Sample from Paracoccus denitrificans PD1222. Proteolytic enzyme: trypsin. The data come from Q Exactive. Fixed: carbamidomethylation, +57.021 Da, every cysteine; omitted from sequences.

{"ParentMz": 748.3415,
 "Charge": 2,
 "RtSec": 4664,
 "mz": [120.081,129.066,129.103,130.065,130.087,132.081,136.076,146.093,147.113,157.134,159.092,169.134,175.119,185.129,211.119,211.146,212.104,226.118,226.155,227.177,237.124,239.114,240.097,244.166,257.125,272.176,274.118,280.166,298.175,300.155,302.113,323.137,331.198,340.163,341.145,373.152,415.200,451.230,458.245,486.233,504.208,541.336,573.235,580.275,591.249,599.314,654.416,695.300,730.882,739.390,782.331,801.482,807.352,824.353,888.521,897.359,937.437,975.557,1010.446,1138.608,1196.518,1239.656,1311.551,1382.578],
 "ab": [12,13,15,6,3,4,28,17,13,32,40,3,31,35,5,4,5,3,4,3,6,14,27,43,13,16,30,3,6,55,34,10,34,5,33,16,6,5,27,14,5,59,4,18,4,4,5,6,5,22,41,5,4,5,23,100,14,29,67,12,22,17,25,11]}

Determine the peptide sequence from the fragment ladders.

Precursor m/z 748.3415, charge 2+, neutral mass 1494.668 Da.

Stepping through the y ions from the C-terminus, beginning from water plus a proton (19.018):
y1 175.119: +156.101 = R
y3 451.230: +276.111 = a gap that may be E + F (this step gives no order)
y4 580.275: +129.045 = E
y5 695.300: +115.025 = D
y6 782.331: +87.031 = S
y7 897.359: +115.028 = D
y8 1010.446: +113.087 = L/I
y9 1196.518: +186.072 = W
y10 1311.551: +115.033 = D
y11 1382.578: +71.027 = A
From the end of the y ladder to the whole peptide (MH+): 113.10 = L/I

b series, N-terminal end first, starting from the mass of a proton (1.007):
b2 185.129: +184.122 = a gap that may be A + L/I (this step gives no order)
b3 300.155: +115.026 = D
b4 486.233: +186.078 = W
b5 599.314: +113.081 = L/I

From these steps alone: LADWLDSDE(276.111 Da)R. Leu and Ile weigh the same, so both are written L.

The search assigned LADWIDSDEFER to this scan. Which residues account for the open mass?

Gap 276.111 -> FE (276.111)
Whole peptide: calculated 1494.663 Da, measured 1494.668.

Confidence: secure
Marked peaks: 120.08 is immonium F, 157.13 is a2, 159.09 is immonium W, 175.12 is y1, 185.13 is b2, 274.12 is int DW-CO, 300.16 is b3, 302.11 is int DW, 373.15 is int ADW, 415.20 is int DWI, 451.23 is y3, 486.23 is b4, 580.28 is y4, 599.31 is b5, 695.30 is y5, 782.33 is y6, 897.36 is y7, 1010.45 is y8, 1196.52 is y9, 1311.55 is y10, 1382.58 is y11